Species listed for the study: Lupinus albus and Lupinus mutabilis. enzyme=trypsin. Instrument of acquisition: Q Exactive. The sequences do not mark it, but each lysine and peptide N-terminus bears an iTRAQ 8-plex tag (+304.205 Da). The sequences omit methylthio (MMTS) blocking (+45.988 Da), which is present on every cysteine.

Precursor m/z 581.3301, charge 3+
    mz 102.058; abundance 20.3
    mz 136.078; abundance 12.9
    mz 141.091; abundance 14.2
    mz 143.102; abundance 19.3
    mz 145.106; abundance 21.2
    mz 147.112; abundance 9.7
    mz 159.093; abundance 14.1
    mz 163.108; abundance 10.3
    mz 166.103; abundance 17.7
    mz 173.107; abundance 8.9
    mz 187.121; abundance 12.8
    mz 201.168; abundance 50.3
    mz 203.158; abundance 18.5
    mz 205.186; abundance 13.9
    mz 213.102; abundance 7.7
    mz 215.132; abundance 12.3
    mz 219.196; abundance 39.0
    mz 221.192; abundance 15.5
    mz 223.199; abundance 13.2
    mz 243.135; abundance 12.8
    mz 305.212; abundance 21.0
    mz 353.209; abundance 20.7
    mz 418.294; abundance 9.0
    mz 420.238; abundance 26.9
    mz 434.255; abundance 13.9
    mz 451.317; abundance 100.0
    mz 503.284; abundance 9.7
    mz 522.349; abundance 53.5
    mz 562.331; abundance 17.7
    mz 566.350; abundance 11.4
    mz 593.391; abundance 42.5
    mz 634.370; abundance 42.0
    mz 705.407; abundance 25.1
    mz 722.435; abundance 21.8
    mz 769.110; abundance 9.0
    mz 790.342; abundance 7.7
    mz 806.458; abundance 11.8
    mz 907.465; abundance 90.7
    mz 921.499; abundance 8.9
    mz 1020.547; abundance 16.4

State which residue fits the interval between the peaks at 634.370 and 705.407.
The step is 71.037; alanine (A) has residue mass 71.037 and matches it.

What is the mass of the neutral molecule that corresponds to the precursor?
A neutral mass of 1740.968 Da follows from (m/z − 1.00728) × 3.

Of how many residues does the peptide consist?
The peptide is 11 residues long.

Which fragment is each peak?
451.317 (y1+ +K); 522.349 (y2+ +A); 593.391 (y3+ +A); 722.435 (y4+ +E); 420.238 (b1+ +D); 634.370 (b3+ +TI); 705.407 (b4+ +A); 907.465 (b6+ +SN(deam)); 1020.547 (b7+ +L); 353.209 (y4-NH3++); 243.135 (internal LE); 305.212 (tag ion)

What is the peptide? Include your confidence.
DTIASN(deam)LEAAK
Est. probability: 98%

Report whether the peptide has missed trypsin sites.
None present.

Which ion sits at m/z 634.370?
m/z 634.370 is assigned as b3+, that is, the first 3 residues (DTI), charge 1+.